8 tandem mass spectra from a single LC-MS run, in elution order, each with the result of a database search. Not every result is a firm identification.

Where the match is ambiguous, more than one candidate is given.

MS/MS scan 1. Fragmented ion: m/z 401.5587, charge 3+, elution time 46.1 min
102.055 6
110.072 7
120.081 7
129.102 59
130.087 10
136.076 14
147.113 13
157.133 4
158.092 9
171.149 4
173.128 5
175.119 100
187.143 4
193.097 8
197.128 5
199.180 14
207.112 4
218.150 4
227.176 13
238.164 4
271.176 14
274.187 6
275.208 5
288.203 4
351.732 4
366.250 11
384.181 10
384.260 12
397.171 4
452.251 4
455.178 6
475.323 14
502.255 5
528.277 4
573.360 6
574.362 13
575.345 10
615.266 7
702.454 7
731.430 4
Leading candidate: [Formyl]-EKAEELSLKK
Match probability: 0.35
Could also be: EK[Formyl]AEELSLKK (0.05)
Peak annotations for the leading candidate:
Imm-E: 102.055
y1-H2O: 129.102
y1-NH3: 130.087
y1: 147.113
y4++: 238.164
y2: 275.208
y4: 475.323
b5: 615.266

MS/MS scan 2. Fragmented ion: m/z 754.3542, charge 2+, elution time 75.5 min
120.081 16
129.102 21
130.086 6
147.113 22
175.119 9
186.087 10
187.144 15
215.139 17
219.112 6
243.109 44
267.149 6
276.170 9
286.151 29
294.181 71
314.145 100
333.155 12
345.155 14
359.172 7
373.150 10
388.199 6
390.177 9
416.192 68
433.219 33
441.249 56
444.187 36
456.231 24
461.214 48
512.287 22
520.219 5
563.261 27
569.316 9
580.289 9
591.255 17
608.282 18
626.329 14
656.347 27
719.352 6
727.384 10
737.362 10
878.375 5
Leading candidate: TLVC[Carbamidomethyl]GVC[Trioxidation]ASLGSHR
Match probability: 0.40
Peak annotations:
y1: 175.119
a2: 187.144
b2: 215.139
y4: 456.231
y5: 569.316
y6: 656.347
y7: 727.384
y8: 878.375

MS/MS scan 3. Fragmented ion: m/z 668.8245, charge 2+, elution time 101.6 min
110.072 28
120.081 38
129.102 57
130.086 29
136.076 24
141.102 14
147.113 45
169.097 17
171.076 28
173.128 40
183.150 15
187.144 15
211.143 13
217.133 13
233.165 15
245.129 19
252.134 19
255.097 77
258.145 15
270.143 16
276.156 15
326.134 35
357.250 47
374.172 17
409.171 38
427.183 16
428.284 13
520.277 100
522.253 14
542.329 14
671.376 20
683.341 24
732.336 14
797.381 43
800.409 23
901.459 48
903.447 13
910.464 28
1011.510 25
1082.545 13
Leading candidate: [Formyl]-EPATINYPFEK
Match probability: 0.90
PTMs: formylation on the N-terminus | Formula: C62H89N13O20 | Cleavages seen: 8 of 10 | Source protein: NADH dehydrogenase [ubiquinone] iron-sulfur protein 8, mitochondrial (Ndufs8, Q8K3J1)
Peak annotations:
Imm-F: 120.081
y1-H2O: 129.102
y1-NH3: 130.086
Imm-Y: 136.076
int(PA-CO): 141.102
y1: 147.113
int(PA): 169.097
int(PF-CO): 217.133
int(PF): 245.129
int(PAT-H2O): 252.134
b2: 255.097
y2-H2O: 258.145
int(PAT): 270.143
y2: 276.156
b3: 326.134
int(PFE): 374.172
b4-H2O: 409.171
b4: 427.183
y4: 520.277
b5-H2O: 522.253
y5: 683.341
y6: 797.381
y7: 910.464
y8: 1011.510
y9: 1082.545

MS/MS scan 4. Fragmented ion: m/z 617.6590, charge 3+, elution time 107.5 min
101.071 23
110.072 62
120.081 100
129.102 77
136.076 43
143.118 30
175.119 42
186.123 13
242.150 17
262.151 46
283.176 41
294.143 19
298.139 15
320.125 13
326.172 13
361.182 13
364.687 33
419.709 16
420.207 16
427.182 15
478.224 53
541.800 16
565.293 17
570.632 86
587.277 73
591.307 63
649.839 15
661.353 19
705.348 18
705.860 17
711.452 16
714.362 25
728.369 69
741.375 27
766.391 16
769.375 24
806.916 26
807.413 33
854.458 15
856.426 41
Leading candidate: [Formyl]-IPGKETDLLQHLSESR
Match probability: 0.85
PTMs: formylation on the N-terminus | Formula: C79H131N23O28 | Cleavages seen: 11 of 15 | Source protein: Carnitine O-palmitoyltransferase 1, muscle isoform (Cpt1b, Q924X2)
Peak annotations:
Imm-Q: 101.071
Imm-H: 110.072
y1: 175.119
int(GK): 186.123
int(LQ): 242.150
y2: 262.151
int(PGK): 283.176
y6++: 364.687
y7-H2O++: 419.709
y7-NH3++: 420.207
y4: 478.224
y9++: 541.800
y15+++: 570.632
y5: 591.307
y11++: 649.839
y12-H2O++: 705.348
y12++: 714.362
y6: 728.369
a7: 741.375
b7: 769.375
y14++: 806.916
y14++ isotope: 807.413
y7: 856.426

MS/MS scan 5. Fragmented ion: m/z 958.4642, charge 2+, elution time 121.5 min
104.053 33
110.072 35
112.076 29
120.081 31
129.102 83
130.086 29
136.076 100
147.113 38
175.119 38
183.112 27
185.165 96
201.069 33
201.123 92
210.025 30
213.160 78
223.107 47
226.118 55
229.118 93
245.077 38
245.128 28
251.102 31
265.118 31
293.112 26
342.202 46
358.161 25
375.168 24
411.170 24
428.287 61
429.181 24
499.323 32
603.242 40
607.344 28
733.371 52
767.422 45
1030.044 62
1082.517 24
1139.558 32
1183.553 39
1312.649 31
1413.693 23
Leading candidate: KS[Formyl]MAASGNLGHTPFLDEL
Match probability: 0.30
Could also be: K[Formyl]SMAASGNLGHTPFLDEL (0.10)
Peak annotations for the leading candidate:
Imm-M: 104.053
Imm-H: 110.072
Imm-F: 120.081
b2-H2O: 226.118
y3-H2O: 358.161
b3: 375.168
b4-NH3: 429.181
y6: 733.371
b11: 1082.517
b12: 1183.553
y12: 1312.649

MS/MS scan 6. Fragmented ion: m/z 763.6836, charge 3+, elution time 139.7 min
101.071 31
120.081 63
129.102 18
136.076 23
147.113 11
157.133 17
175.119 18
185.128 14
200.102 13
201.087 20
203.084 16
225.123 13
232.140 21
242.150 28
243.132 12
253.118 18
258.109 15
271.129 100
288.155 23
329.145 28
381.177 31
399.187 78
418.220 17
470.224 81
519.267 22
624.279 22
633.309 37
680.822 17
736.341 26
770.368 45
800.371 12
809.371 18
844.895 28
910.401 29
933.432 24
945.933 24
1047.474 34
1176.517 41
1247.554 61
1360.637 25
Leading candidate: [Formyl]-ELQAMAEQLAENYHNTWGR
Match probability: 0.90
PTMs: formylation on the N-terminus | Formula: C98H145N29O33S | Cleavages seen: 16 of 18 | Source protein: Ryanodine receptor 1 (Ryr1, E9PZQ0)
Peak annotations:
Imm-Q: 101.071
Imm-Y: 136.076
int(LA-CO): 157.133
y1: 175.119
int(LA): 185.128
int(QA): 200.102
int(AE): 201.087
int(AM): 203.084
y2: 232.140
int(LQ): 242.150
a2: 243.132
b2-H2O: 253.118
int(EQ): 258.109
b2: 271.129
int(AEQ): 329.145
b3-H2O: 381.177
b3: 399.187
y3: 418.220
b4: 470.224
y4: 519.267
y10++: 624.279
y5: 633.309
y11++: 680.822
y12-NH3++: 736.341
y6: 770.368
y13-H2O++: 800.371
y13++: 809.371
y14++: 844.895
y7: 933.432
y16++: 945.933
y8: 1047.474
y9: 1176.517
y10: 1247.554
y11: 1360.637

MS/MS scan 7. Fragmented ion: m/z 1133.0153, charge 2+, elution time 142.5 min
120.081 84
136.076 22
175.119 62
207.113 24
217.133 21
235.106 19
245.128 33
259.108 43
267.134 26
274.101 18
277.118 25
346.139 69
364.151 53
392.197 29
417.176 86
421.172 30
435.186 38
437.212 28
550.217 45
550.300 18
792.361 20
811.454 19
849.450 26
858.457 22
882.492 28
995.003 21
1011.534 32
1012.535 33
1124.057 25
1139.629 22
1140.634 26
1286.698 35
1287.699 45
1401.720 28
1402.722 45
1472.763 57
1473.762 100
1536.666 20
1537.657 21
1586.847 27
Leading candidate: AYEDAAEEFHPYIPFFATF
Match probability: 0.65
Peak annotations:
Imm-F: 120.081
Imm-Y: 136.076
a2: 207.113
b2: 235.106
y2: 267.134
b3-H2O: 346.139
b3: 364.151
int(PFF): 392.197
b5: 550.217
b13: 1536.666
b13 isotope: 1537.657

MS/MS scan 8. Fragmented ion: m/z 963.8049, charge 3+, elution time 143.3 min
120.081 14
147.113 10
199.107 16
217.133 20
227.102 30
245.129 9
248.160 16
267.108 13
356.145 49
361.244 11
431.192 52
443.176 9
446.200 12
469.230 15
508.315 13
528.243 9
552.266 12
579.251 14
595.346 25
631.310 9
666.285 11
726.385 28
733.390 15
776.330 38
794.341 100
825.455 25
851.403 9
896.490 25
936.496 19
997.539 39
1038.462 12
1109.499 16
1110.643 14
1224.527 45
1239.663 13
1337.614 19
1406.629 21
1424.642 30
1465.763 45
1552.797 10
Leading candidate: [Formyl]-THPSQSQPFADLSPEELTAVMSFLTK
Match probability: 0.80
Could also be: T[Formyl]HPSQSQPFADLSPEELTAVMSFLTK (0.10)
Source protein: Amine oxidase [copper-containing] 3 (Aoc3, O70423)
Peak annotations for the leading candidate:
Imm-F: 120.081
y1: 147.113
int(PE-CO): 199.107
int(PF-CO): 217.133
int(PE): 227.102
int(PF): 245.129
y2: 248.160
b2: 267.108
int(PEE): 356.145
y3: 361.244
int(SQSQ): 431.192
int(SPEE): 443.176
b8++: 446.200
int(PEEL): 469.230
y4: 508.315
int(PSQSQ): 528.243
b5: 579.251
y5: 595.346
int(PFADLS): 631.310
b6: 666.285
y6: 726.385
y13++: 733.390
b7-H2O: 776.330
b7: 794.341
y7: 825.455
y8: 896.490
y9: 997.539
b9: 1038.462
b10: 1109.499
b11: 1224.527
y11: 1239.663
b12: 1337.614
b13-H2O: 1406.629
b13: 1424.642
y13: 1465.763
y14: 1552.797

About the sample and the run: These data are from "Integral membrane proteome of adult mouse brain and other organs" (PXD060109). Sample origin: Mus musculus. Sample conditions: genotype: wild type; material: skeletal muscle; extract: integral membrane fraction (carbonate-extracted); time: adult. Proteolysis: trypsin.